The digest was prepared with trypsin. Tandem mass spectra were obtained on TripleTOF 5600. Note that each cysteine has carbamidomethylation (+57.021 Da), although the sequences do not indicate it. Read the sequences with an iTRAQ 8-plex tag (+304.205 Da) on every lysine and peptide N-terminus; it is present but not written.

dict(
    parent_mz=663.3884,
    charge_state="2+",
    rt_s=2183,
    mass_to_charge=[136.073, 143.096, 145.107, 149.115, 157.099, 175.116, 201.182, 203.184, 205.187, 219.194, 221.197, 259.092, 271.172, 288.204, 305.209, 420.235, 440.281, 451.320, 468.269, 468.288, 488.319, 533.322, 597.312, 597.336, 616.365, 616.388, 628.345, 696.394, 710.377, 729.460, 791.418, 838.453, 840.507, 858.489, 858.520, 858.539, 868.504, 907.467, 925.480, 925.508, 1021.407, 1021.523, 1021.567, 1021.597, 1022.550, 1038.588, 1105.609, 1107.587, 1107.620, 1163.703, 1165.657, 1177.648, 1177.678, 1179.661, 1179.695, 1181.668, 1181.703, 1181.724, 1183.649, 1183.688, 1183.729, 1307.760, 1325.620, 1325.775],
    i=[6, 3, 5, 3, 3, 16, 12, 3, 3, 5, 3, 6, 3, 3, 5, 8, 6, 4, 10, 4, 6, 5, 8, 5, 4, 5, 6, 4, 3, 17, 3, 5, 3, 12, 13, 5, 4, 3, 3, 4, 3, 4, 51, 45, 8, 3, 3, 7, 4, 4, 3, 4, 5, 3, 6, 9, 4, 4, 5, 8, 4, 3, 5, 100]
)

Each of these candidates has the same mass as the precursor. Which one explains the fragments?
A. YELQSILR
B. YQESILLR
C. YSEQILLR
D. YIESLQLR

The answer is YELQSILR, option A. Matched fragment ions of the b and y series: 11 for A, 6 for B, 6 for C and 6 for D.

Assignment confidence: 0.99
Peak identities: 175.116 is y1; 288.204 is y2; 488.319 is y4; 616.388 is y5; 729.460 is y6; 858.489 is y7; 468.269 is b1; 597.312 is b2; 838.453 is b4; 925.480 is b5; 1038.588 is b6; 271.172 is y2-NH3; 840.507 is y7-H2O; 907.467 is b5-H2O; 1021.567 is b6-NH3; 440.281 is a1; 136.073 is immonium Y; 305.209 is tag ion